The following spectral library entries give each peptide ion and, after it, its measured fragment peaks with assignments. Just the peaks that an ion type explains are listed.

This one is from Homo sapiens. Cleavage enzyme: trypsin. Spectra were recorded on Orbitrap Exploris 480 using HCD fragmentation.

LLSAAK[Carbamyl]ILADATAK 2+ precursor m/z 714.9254
m/z 129.102 (129) [y1-H2O]
m/z 147.112 (95) [y1]
m/z 159.076 (84) [int(SA)]
m/z 199.180 (753) [a2]
m/z 201.122 (74) [y2-NH3]
m/z 218.149 (82) [y2]
m/z 227.175 (518) [b2]
m/z 230.113 (144) [int(SAA)]
m/z 296.197 (116) [b3-H2O]
m/z 314.212 (171) [b3]
m/z 319.195 (100) [y3]
m/z 343.197 (127) [int(LSAA)]
m/z 367.233 (169) [b4-H2O]
m/z 390.235 (143) [y4]
m/z 401.211 (95) [int(SAAK[Carbamyl])]
m/z 456.282 (130) [b5]
m/z 505.261 (215) [y5]
m/z 514.299 (126) [y10-NH3 2+]
m/z 522.800 (77) [y10 2+]
m/z 576.298 (522) [y6]
m/z 601.832 (86) [y12 2+]
m/z 610.357 (201) [b6-NH3]
m/z 689.383 (976) [y7]
m/z 706.412 (82) [precursor-NH3 2+]
m/z 802.470 (999) [y8]
m/z 956.542 (196) [y9-NH3]
m/z 973.563 (283) [y9]
m/z 1027.569 (197) [y10-NH3]
m/z 1044.604 (334) [y10]
m/z 1098.609 (148) [y11-NH3]
m/z 1115.644 (157) [y11]
m/z 1185.648 (388) [y12-NH3]
m/z 1202.672 (434) [y12]
Probability correct: 90%

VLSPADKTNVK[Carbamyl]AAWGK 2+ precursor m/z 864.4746
m/z 129.102 (182) [y1-H2O]
m/z 159.092 (113) [imm. W]
m/z 185.165 (229) [a2]
m/z 204.135 (344) [y2]
m/z 213.160 (410) [b2]
m/z 284.126 (136) [int(PAD)]
m/z 300.191 (164) [b3]
m/z 371.157 (176) [int(SPAD)]
m/z 390.212 (481) [y3]
m/z 461.255 (321) [y4]
m/z 532.291 (293) [y5]
m/z 583.319 (154) [b6]
m/z 630.829 (143) [y11 2+]
m/z 703.395 (281) [y6]
m/z 706.381 (354) [y13-NH3 2+]
m/z 714.882 (999) [y13 2+]
m/z 749.896 (313) [y14-NH3 2+]
m/z 758.398 (891) [y14 2+]
m/z 855.967 (777) [precursor-NH3 2+]
m/z 916.499 (128) [y8]
m/z 1017.563 (225) [y9]
m/z 1025.577 (113) [b10]
m/z 1145.659 (151) [y10]
m/z 1314.664 (971) [y12-NH3]
m/z 1338.762 (134) [b13]
m/z 1339.774 (137) [b13 M+1]
m/z 1428.778 (202) [y13]
Probability correct: 90%

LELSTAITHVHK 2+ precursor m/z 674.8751
m/z 110.071 (293) [imm. H]
m/z 129.102 (161) [y1-H2O]
m/z 130.085 (178) [y1-NH3]
m/z 147.112 (363) [y1]
m/z 215.138 (141) [a2]
m/z 243.134 (157) [b2]
m/z 266.159 (142) [y2-H2O]
m/z 284.171 (291) [y2]
m/z 520.302 (313) [y4]
m/z 553.813 (147) [y10 2+]
m/z 618.333 (178) [y11 2+]
m/z 621.344 (469) [y5]
m/z 734.428 (305) [y6]
m/z 805.461 (361) [y7]
m/z 906.513 (430) [y8]
m/z 993.544 (999) [y9]
m/z 1106.632 (441) [y10]
m/z 1235.666 (235) [y11]
Probability correct: 90%